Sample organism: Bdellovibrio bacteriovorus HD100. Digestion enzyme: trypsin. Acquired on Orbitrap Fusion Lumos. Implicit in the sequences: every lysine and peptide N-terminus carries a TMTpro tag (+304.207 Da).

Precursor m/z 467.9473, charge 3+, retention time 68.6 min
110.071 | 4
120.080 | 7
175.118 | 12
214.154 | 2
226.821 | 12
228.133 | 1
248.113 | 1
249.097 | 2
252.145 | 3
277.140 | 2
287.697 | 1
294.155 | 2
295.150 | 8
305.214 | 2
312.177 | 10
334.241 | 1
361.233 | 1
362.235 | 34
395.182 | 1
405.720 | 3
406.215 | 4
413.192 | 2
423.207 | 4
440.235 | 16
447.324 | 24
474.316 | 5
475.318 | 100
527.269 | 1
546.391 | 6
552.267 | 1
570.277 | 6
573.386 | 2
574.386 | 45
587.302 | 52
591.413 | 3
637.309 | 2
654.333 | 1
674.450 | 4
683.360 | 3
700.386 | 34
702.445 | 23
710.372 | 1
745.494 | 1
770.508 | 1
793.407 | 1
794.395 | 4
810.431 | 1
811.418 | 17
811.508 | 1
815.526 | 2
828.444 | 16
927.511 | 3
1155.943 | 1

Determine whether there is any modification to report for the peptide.
No, none.

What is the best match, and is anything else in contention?
GLVQIFQHR
Reliability: high

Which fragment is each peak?
H immonium 110.07
F immonium 120.08
y1 175.12
int. VQ 228.13
y4(2+) 294.16
y2-NH3 295.15
whole tag 305.21
y2 312.18
a1 334.24
b1 362.24
y6-NH3(2+) 406.22
int. FQH 413.19
y3-NH3 423.21
y3 440.24
a2 447.32
b2 475.32
a3 546.39
y4-NH3 570.28
b3 574.39
y4 587.30
a4 674.45
y5-NH3 683.36
y5 700.39
b4 702.45
y6-NH3 811.42
b5 815.53
y6 828.44
y7 927.51

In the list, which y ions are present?
y1, y2, y3, y4, y5, y6 and y7.

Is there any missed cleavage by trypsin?
No, none.